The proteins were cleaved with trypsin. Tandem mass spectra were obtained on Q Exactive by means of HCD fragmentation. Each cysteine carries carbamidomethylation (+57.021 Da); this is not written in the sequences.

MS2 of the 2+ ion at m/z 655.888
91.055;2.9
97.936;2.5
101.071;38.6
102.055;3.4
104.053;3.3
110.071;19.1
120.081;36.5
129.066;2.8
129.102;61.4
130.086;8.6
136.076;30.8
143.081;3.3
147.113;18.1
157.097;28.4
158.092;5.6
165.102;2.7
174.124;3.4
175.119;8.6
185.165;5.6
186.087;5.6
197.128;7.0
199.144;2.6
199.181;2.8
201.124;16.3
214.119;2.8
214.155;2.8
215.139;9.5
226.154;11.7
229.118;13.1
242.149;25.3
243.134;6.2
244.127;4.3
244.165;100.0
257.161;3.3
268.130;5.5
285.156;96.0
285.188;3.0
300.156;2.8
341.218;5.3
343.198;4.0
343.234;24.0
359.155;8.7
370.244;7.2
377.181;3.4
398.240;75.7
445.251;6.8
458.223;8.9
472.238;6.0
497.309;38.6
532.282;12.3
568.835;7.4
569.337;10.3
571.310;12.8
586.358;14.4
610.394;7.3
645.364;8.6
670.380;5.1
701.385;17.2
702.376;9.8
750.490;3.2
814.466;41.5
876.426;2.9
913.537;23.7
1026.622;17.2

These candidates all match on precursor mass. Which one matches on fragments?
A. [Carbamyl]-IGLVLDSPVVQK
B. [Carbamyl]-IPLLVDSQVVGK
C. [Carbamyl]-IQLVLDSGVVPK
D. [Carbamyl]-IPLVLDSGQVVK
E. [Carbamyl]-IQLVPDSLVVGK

Answer: C ([Carbamyl]-IQLVLDSGVVPK). b and y ions that find a matching peak: 3 for A, 2 for B, 13 for C, 2 for D and 8 for E.

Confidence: 0.90
Peak annotations:
  244.165 y2
  285.156 b2
  398.240 b3
  129.102 a1
  814.466 y8
  101.071 imm. Q
  497.309 b4
  157.097 b1
  242.149 internal-QL
  343.234 y3
  913.537 y9
  147.113 y1
  701.385 y7
  1026.622 y10
  201.124 internal-LD-CO
  586.358 y6
  229.118 internal-LD
  226.154 y2-H2O
  569.337 y11-H2O²⁺ isotope
  359.155 internal-DSGV
  130.086 y1-NH3
  568.835 y11-H2O²⁺
  610.394 b5
  370.244 a3
  197.128 internal-VP
  268.130 b2-NH3
  341.218 internal-QLV
  244.127 internal-SGV
  343.198 internal-SGVV
  257.161 a2
  214.155 internal-QL-CO
  199.144 internal-VV